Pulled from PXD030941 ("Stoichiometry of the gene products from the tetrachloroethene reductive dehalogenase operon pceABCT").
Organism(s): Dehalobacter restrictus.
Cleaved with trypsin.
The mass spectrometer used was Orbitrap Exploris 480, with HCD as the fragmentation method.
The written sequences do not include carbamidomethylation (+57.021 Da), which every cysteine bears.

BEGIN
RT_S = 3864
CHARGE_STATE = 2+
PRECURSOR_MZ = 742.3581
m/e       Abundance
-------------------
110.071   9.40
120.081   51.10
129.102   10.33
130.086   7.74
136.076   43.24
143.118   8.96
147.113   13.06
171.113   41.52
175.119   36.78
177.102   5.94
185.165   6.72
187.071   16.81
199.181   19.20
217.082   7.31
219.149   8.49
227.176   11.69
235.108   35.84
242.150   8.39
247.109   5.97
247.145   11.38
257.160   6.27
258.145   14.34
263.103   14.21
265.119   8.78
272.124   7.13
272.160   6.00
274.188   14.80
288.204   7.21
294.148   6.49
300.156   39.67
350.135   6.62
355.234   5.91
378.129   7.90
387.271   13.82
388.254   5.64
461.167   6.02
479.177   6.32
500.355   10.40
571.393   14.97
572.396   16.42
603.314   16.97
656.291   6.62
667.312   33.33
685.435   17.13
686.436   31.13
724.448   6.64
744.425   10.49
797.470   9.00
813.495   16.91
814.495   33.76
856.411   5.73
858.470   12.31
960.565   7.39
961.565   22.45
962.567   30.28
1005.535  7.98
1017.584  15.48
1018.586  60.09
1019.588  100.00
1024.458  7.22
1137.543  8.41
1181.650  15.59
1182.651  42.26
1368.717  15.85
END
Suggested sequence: DFDTFNGADILQK (prob. 95%)
Modifications: none | Elemental formula: C66H98N16O23 | Precursor mass error: +1.7 ppm | Cleavages seen: 7 of 12 | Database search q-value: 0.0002 | Species: Dehalobacter restrictus | Order not fixed by the main ion series: D1-F2, G7-I10, L11-Q12
Annotated peaks: 120.08 imm. F, 129.10 y1-H2O, 130.09 y1-NH3, 147.11 y1, 235.11 a2, 257.16 y2-H2O, 258.15 y2-NH3, 263.10 b2, 350.14 a3, 378.13 b3, 388.25 y3, 461.17 b4-H2O, 479.18 b4, 744.43 y7, 858.47 y8, 1005.54 y9